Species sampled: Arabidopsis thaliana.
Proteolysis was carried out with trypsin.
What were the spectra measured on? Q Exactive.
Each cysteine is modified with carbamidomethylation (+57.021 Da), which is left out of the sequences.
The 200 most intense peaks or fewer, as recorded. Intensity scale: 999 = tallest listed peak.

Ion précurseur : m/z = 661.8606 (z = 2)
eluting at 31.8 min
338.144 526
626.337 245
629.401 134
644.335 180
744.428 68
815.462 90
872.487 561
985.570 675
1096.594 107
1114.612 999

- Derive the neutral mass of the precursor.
  1321.707 Da, obtained as 2 × (m/z − 1.00728).

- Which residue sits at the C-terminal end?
  It is arginine (R).

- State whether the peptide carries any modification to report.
  Modifications to report: none.

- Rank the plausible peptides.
  AHELGADLVEIR (confidence 99%)

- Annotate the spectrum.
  {"1114.612": "y10", "985.570": "y9", "872.487": "y8", "338.144": "b3", "626.337": "y11 2+", "629.401": "y5", "1096.594": "y10-H2O", "815.462": "y7", "744.428": "y6"}